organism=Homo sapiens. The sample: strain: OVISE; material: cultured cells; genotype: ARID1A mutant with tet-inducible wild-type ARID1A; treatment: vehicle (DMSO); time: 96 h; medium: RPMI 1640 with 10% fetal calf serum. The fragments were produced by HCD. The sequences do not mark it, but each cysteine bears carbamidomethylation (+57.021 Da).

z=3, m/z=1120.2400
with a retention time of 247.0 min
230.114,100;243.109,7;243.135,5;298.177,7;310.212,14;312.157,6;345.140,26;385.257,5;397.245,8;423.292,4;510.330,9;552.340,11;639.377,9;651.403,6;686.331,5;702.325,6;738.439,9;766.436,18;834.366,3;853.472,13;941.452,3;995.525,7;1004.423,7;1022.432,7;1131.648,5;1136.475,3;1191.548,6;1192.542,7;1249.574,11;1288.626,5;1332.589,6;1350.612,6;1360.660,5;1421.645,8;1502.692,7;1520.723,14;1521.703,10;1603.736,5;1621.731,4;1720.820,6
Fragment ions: 230.114 -> y2 | 345.140 -> y3 | 686.331 -> y6 | 995.525 -> y9 | 834.366 -> b11 | 1022.432 -> b13 | 1136.475 -> b15 | 1249.574 -> b16 | 1350.612 -> b17 | 1421.645 -> b18 | 1520.723 -> b19 | 1720.820 -> b21 | 1004.423 -> b13-H2O | 1332.589 -> b17-H2O | 1502.692 -> b19-H2O | 1603.736 -> b20-H2O | 243.109 -> NQ internal | 243.135 -> LE internal | 298.177 -> LSP internal | 310.212 -> PLV internal | 312.157 -> VDP internal | 397.245 -> SPLV internal | 552.340 -> PLVLE internal | 651.403 -> PLVLEV internal
Peptide call: GGLGGGYGGASGMGGITAVTVNQSLLSPLVLEVDPN as its M+1 isotope
How sure: 0.85
Bond coverage: 12 of 35
Protein match: Keratin, type II cytoskeletal 8 (KRT8, P05787)
Location: 48-83